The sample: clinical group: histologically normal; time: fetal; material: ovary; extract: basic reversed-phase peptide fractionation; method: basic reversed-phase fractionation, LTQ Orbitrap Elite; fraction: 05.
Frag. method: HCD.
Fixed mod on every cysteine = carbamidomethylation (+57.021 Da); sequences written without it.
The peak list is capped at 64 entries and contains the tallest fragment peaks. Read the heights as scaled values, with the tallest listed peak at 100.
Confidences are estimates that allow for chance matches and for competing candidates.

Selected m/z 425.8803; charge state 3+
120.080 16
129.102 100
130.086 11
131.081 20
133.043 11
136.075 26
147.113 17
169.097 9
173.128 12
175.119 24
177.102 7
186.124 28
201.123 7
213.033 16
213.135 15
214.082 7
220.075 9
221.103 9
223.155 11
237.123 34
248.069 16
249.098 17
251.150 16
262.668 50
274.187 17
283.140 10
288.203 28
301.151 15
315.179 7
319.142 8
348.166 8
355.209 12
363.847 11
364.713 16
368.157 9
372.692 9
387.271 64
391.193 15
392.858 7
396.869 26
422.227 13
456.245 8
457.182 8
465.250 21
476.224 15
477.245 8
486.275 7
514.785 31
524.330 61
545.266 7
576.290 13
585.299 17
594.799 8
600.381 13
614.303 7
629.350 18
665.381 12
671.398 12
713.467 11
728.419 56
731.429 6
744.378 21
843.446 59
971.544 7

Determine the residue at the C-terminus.
Valine (V).

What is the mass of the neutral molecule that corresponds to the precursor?
With 1.00728 as the proton mass, (m/z − 1.00728) × 3 = 1274.619 Da.

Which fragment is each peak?
y2 +RV = 274.19, y3 +I = 387.27, y4 +H = 524.33, y4²⁺ = 262.67, y5 +F = 671.40, y6 +G = 728.42, y6²⁺ = 364.71, y7 +D = 843.45, y7²⁺ = 422.23, y8 +K = 971.54, y8²⁺ = 486.28, y9²⁺ +G = 514.79, y10²⁺ +C = 594.80, y10³⁺ = 396.87, b2 +SC = 248.07, a2 = 220.08, internal-GKD = 301.15, internal-DGFH = 457.18, imm(F) = 120.08, imm(C(cam)) = 133.04

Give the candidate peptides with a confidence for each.
SCGKDGFHIRV, 0.99